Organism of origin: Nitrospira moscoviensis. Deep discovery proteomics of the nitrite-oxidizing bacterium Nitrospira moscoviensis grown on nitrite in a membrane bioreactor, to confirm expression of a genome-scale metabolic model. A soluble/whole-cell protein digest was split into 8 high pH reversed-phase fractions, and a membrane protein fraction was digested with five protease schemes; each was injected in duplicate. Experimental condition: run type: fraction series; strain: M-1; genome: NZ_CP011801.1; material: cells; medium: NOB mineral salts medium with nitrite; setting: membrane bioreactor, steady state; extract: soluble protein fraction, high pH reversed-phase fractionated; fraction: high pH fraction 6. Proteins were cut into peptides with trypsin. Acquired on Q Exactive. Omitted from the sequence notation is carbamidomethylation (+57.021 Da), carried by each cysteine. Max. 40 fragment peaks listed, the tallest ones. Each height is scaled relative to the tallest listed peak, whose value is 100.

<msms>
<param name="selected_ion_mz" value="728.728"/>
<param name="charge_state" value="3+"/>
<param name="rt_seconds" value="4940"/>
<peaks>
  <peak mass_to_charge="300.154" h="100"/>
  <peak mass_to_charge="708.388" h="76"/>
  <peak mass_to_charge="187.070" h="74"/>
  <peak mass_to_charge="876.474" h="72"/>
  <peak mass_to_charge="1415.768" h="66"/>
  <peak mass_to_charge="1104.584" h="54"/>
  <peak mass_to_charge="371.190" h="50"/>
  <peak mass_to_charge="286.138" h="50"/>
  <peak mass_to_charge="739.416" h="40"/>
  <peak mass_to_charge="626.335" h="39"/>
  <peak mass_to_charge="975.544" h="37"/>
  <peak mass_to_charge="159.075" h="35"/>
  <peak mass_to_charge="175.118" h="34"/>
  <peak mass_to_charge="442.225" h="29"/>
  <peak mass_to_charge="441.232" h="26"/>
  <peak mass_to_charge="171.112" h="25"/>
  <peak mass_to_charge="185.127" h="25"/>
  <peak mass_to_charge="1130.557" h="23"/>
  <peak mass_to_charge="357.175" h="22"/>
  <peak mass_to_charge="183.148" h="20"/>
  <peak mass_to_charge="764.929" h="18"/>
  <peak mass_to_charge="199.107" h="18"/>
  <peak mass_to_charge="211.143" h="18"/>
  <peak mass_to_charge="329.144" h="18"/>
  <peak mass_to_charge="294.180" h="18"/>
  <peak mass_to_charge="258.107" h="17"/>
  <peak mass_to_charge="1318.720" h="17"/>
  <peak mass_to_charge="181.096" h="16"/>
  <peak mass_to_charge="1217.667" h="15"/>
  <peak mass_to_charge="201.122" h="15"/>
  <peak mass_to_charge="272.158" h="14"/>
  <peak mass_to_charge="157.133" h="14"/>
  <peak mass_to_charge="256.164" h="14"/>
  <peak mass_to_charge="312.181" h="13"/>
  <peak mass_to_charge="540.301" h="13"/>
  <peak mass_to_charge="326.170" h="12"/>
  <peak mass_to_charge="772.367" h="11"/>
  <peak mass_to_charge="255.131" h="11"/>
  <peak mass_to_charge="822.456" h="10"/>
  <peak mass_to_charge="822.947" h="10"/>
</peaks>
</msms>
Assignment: DALAAVDLPTIEVHLSNIHR
Assignment confidence: confident
Matched intensity: 89%
Bond coverage: 14 of 19
Protein match: 3-dehydroquinate dehydratase (aroQ, A0A0K2GD24)
Identified fragments:
* 157.133 = int(AL-CO)
* 159.075 = a2
* 171.112 = int(AV)
* 175.118 = y1
* 181.096 = int(PT-H2O)
* 183.148 = int(LP-CO)
* 185.127 = int(AL)
* 187.070 = b2
* 199.107 = int(PT)
* 201.122 = int(LS)
* 211.143 = int(LP)
* 256.164 = int(ALA)
* 272.158 = a3
* 286.138 = int(AVD)
* 300.154 = b3
* 326.170 = int(DLP)
* 357.175 = int(AAVD)
* 371.190 = b4
* 441.232 = int(PTIE)
* 442.225 = b5
* 540.301 = int(PTIEV)
* 626.335 = y5
* 708.388 = y12++
* 739.416 = y6
* 764.929 = y13++
* 876.474 = y7
* 975.544 = y8
* 1104.584 = y9
* 1217.667 = y10
* 1318.720 = y11
* 1415.768 = y12